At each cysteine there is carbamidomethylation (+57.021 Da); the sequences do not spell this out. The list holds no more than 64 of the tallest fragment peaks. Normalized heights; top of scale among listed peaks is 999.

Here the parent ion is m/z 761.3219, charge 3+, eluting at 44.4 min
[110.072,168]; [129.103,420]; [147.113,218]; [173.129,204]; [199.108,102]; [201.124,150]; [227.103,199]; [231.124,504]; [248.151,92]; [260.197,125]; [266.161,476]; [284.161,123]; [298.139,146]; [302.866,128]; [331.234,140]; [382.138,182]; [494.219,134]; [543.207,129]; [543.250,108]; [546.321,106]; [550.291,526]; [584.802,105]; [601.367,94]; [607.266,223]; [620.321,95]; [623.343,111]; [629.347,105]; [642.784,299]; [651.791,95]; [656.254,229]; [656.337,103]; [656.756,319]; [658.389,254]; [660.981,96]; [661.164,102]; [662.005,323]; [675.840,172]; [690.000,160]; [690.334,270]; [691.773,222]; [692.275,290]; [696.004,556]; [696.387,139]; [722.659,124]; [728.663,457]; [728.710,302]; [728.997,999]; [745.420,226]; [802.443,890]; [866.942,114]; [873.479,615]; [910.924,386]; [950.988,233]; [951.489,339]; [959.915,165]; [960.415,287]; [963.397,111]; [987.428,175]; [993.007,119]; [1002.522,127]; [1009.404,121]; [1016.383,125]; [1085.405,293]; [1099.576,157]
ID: KHPGGGES[+79.9663]DAS[+79.9663]PEAGSGGGGVALK
Estimated confidence: almost certain
PTMs: phosphorylation on S8 and phosphorylation on S11
Bond coverage: 12 of 23
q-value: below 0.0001
Source protein: Large neutral amino acids transporter small subunit 2 (SLC7A8, Q9UHI5)
Protein's organism: Homo sapiens
Measured neutral mass: 2280.944 Da
Stretches of unproven order: K1-H2, P3-A10, G18-V21
Ion assignments:
Imm-H 110.072
y1-H2O 129.103
y1 147.113
b2-H2O 248.151
y2 260.197
b2 266.161
internal PEA 298.139
y3 331.234
b11-H3PO4^2 543.207
y13^2 550.291
y14-H3PO4^2 584.802
y7 601.367
y15-H3PO4^2 620.321
b13-H3PO4^2 656.254
b13-H3PO4^2 iso1 656.756
y8 658.389
b14-H3PO4^2 691.773
b14-H3PO4^2 iso1 692.275
precursor-H3PO4^3 728.663
precursor-H3PO4^3 iso1 728.997
y9 745.420
y10 802.443
y11 873.479
y22-H3PO4^2 959.915
y22-H3PO4^2 iso1 960.415
y12 1002.522
b10 1016.383
b11-H3PO4 1085.405
y13 1099.576

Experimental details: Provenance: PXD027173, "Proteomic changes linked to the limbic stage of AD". Source organism: Homo sapiens. Cryostat sections lysed in SDS/DTT, alkylated, ethanol precipitated; lysines chemically acetylated with NAS-d3 for global/acetylome, or Fe(III)-IMAC phosphopeptide enrichment; tryptic digestion; nanoLC C18 on Q Exactive HF-X, top20 or top15 DDA. Sample conditions: material: brain tissue, entorhinal cortex; clinical group: Alzheimer's disease (Braak stage III-IV); extract: Fe(III)-IMAC phosphopeptide enrichment. Digestion: trypsin. The technique used to fragment the peptides was HCD.